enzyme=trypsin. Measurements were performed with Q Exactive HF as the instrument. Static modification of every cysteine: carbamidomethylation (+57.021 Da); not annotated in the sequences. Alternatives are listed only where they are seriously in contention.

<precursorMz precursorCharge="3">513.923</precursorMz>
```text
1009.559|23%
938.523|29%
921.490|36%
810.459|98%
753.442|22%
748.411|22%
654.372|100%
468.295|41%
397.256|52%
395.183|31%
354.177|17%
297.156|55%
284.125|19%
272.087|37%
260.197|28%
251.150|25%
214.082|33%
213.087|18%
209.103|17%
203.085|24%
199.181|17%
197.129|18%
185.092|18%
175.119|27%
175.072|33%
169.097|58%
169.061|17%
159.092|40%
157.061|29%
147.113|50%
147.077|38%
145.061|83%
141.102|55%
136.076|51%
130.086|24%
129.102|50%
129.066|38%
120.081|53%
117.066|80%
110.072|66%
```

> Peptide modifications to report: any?
No, nothing to report.

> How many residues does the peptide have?
15 residues in total.

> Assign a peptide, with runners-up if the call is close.
* GSSSDPAQGVWAHLK, 0.99

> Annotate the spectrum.
110.072 -> immonium H; 117.066 -> a2; 129.102 -> y1-H2O; 130.086 -> y1-NH3; 141.102 -> int PA-CO; 145.061 -> b2; 147.077 -> int SS-CO; 147.113 -> y1; 157.061 -> int SS-H2O; 159.092 -> immonium W; 169.097 -> int PA; 175.072 -> int SS; 185.092 -> int DP-CO; 209.103 -> int AH; 213.087 -> int DP; 214.082 -> b3-H2O; 251.150 -> int HL; 260.197 -> y2; 284.125 -> int DPA; 297.156 -> int PAQ; 354.177 -> int PAQG; 395.183 -> int WAH; 397.256 -> y3; 468.295 -> y4; 654.372 -> y5; 753.442 -> y6; 810.459 -> y7; 921.490 -> y8-NH3; 938.523 -> y8; 1009.559 -> y9